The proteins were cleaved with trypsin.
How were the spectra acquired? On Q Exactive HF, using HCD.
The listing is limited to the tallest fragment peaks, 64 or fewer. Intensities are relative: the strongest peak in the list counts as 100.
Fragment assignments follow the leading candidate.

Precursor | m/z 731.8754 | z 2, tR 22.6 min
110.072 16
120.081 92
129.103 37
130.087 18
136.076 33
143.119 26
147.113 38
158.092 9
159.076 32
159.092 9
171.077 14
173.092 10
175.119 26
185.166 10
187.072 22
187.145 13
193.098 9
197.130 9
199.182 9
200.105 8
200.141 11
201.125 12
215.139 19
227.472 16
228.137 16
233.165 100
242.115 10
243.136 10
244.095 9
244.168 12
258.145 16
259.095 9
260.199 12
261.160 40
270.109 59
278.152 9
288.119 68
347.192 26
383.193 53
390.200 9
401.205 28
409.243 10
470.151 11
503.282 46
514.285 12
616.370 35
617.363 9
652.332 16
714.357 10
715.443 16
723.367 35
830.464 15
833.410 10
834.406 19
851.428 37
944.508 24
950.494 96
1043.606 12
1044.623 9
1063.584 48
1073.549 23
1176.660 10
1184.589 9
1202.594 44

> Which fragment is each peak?
y1 147.11, y3 347.19, y5 503.28, y6 616.37, y7 715.44, y8 830.46, y9 944.51, y10 1073.55, y11 1202.59, b2 261.16, b3 390.20, y1-H2O 129.10, y1-NH3 130.09, y2-H2O 258.15, y11-H2O 1184.59, a2 233.17, prec-NH3++ 723.37, int GVA 228.14, imm F 120.08

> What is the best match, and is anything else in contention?
FLEENDVLGVAEK, firm

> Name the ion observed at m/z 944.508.
m/z 944.508, ion y9, the last 9 residues (NDVLGVAEK), charge 1+.

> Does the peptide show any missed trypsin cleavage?
Count: 0.

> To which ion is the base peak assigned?
m/z 233.165, ion a2, the first 2 residues (FL), charge 1+, minus CO.

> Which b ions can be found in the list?
b2 and b3.